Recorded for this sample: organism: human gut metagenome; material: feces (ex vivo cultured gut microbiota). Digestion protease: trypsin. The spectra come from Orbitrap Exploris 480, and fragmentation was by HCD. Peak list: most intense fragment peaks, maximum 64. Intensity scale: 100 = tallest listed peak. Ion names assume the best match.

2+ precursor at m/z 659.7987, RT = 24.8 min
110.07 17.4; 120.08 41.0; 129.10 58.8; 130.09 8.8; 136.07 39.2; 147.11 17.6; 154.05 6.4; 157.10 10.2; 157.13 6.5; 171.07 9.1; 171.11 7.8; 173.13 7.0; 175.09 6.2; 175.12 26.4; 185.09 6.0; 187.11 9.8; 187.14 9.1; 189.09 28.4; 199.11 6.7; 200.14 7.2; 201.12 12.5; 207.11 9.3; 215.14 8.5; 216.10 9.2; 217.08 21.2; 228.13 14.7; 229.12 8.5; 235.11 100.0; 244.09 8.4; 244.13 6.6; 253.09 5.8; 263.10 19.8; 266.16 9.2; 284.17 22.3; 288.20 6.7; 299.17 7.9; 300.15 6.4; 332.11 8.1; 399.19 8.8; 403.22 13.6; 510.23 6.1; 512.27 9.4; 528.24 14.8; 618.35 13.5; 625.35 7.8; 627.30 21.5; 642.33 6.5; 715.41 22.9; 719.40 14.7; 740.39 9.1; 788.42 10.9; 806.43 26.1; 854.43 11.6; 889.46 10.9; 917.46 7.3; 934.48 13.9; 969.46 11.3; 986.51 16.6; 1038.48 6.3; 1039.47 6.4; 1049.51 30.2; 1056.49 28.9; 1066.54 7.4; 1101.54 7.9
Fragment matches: 110.07 (imm H); 120.08 (imm F); 129.10 (y1-H2O); 130.09 (y1-NH3); 147.11 (y1); 235.11 (a2); 263.10 (b2); 266.16 (y2-H2O); 284.17 (y2); 399.19 (y3); 510.23 (y4-H2O); 528.24 (y4); 627.30 (y5); 740.39 (y6); 854.43 (y7); 969.46 (y8); 1038.48 (y9-H2O); 1039.47 (y9-H2O iso1); 1056.49 (y9)
Putative IDs: {"DFSDNLVEDHK": "secure"}
Mods: none
Monoisotopic mass: 1317.5837 Da
Matched intensity: 44%
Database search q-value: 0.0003
Neutral mass: 1317.583 Da
Residues whose order the peaks leave open: D1-F2